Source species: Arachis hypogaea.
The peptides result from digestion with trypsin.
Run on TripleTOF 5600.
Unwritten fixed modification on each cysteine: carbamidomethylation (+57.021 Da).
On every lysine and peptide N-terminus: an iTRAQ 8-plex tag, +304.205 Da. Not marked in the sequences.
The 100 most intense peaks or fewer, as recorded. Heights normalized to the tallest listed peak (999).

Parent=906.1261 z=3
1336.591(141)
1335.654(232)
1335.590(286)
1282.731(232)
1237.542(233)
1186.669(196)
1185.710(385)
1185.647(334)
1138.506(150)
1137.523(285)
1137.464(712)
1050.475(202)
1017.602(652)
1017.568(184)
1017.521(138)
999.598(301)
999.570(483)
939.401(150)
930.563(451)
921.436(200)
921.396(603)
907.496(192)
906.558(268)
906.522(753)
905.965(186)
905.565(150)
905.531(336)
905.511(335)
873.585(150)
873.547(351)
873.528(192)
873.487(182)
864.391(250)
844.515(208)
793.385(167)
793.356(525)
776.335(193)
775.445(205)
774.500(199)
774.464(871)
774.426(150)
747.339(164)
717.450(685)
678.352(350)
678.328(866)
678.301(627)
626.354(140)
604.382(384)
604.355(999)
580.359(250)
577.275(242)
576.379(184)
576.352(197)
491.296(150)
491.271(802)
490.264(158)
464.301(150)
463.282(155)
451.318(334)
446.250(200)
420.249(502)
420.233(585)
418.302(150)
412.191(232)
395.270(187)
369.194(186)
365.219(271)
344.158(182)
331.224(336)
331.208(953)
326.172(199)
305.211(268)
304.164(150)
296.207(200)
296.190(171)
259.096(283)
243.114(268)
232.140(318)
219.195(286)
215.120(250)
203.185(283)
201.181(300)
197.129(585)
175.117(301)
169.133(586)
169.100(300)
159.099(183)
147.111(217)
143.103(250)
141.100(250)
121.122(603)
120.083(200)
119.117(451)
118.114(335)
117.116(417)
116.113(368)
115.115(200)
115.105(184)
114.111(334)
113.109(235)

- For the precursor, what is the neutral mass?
  The calculation (m/z − 1.00728) × 3 returns 2715.356 Da.

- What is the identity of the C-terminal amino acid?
  Arginine (R).

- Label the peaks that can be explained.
  175.117 y1, 232.140 y2, 331.208 y3, 446.250 y4, 577.275 y5, 678.328 y6, 793.356 y7, 864.391 y8, 921.396 y9, 1050.475 y10, 1137.464 y11, 1335.590 y13, 420.233 b1, 491.271 b2, 604.355 b3, 717.450 b4, 774.464 b5, 873.528 b6, 930.563 b7, 1017.602 b8, 1185.647 b10, 1282.731 b11, 215.120 y2-NH3, 776.335 y7-NH3, 793.385 y16-NH3 2+, 999.570 b8-H2O, 463.282 a2, 576.379 a3, 141.100 internal-PA-CO, 169.100 internal-PA, 169.133 internal-PV-CO, 197.129 internal-PV, 365.219 internal-PAPV, 395.270 internal-PVVV, 305.211 intact tag, 113.109 reporter ion, 114.111 reporter ion, 115.105 reporter ion, 115.115 reporter ion, 116.113 reporter ion, 117.116 reporter ion, 118.114 reporter ion, 119.117 reporter ion, 121.122 reporter ion, 1186.669 b10 iso1, 1336.591 y13 iso1

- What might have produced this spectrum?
    DAILGVGSPAPVVVSEGAN(+0.98)TMDVGR (0.98)

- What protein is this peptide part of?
  2-hydroxyacyl-CoA lyase (Ahy_B05g074426, A0A444YYV3), residues 386 to 410; the same sequence is also encoded elsewhere (other genes: 1).